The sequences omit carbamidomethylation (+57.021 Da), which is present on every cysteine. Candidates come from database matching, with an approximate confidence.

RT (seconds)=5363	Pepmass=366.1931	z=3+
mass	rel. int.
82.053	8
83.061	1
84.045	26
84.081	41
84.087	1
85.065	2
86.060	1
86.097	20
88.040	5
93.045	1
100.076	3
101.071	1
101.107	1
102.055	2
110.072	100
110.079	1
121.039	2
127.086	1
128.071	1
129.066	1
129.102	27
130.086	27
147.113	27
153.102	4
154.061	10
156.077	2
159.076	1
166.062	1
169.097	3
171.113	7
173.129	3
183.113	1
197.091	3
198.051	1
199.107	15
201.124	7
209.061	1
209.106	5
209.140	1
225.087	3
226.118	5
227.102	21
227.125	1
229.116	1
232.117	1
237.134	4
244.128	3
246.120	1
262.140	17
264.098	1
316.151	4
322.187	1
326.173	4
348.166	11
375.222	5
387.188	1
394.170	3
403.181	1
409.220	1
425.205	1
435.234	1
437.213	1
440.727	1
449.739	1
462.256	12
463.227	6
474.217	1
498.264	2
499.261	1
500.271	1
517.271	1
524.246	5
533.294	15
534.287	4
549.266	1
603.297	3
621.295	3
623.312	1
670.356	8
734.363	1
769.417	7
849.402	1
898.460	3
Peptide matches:
1. TPEVHASLDK [0.99]
Mods: none
Molecular formula: C47H77N13O17
Precursor mass error: +1.3 ppm
Backbone bonds with an ion: 9 of 9
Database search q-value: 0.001
Measured neutral mass: 1095.557 Da
Termini: one end was not made by the enzyme
Fragment ions:
84.045 imm E-H2O
84.081 imm K-NH3
86.097 imm L/I
88.040 imm D
101.107 imm K
102.055 imm E
110.072 imm H
129.102 y1-H2O
130.086 y1-NH3
147.113 y1
159.076 int. AS
171.113 a2
173.129 int. SL-CO
183.113 int. SL-H2O
199.107 b2
201.124 int. SL
209.140 int. VH-CO
227.102 int. PE
229.116 int. EV
237.134 int. VH
244.128 y2-H2O
262.140 y2
316.151 int. SLD
326.173 int. PEV
375.222 y3
387.188 int. ASLD
409.220 b8-H2O²⁺
437.213 int. EVHA
440.727 y8-H2O²⁺
449.739 y8²⁺
462.256 y4
463.227 int. PEVH
498.264 y9²⁺
533.294 y5
621.295 int. PEVHAS
670.356 y6
769.417 y7
898.460 y8

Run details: The sample was obtained from Taeniopygia guttata. Experimental condition: run type: fraction series; extract: RIPA buffer protein extract, SDS-PAGE in-gel tryptic digest. Protease for the digest: trypsin. Precursors were fragmented using HCD; instrument: Q Exactive.